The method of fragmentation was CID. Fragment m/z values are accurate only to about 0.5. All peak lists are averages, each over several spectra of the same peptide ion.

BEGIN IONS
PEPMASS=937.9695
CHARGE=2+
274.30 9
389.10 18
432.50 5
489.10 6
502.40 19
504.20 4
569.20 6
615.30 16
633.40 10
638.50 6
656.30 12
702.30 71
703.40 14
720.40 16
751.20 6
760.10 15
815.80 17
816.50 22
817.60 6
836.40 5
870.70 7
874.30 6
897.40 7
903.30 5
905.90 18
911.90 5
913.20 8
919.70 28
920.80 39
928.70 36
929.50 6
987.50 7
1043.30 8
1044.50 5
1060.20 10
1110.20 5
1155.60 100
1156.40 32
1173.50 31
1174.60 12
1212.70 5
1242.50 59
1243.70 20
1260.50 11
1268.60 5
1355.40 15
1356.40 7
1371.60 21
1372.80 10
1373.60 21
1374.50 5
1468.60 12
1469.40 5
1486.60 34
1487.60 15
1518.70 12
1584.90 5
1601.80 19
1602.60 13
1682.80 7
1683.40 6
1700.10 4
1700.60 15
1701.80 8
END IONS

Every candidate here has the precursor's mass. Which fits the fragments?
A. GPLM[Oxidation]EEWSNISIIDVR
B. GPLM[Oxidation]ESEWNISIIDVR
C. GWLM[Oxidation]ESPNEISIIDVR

C
The counts of b and y ions that match are 14 for A, 15 for B and 23 for C.

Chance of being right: 99%
Peak labels:
ion	m/z
y2	274.30
y3	389.10
y4	502.40
b4	504.20
y5 or b5-H2O	615.30
b5	633.40
y6	702.30
y6 iso1	703.40
b6	720.40
y13++	760.10
y14++	816.50
a8	903.30
b8-H2O	913.20
parent-H2O++	928.70
b9-NH3	1043.30
b9-NH3 iso1	1044.50
b9	1060.20
y10	1155.60
y10 iso1	1156.40
b10	1173.50
b10 iso1	1174.60
y11	1242.50
y11 iso1	1243.70
b11	1260.50
b12-H2O	1355.40
b12-H2O iso1	1356.40
y12	1371.60
b12	1373.60
b12 iso1	1374.50
b13-H2O	1468.60
b13-H2O iso1	1469.40
b13	1486.60
b13 iso1	1487.60
y13	1518.70
b14	1601.80
b15-H2O	1682.80
b15	1700.60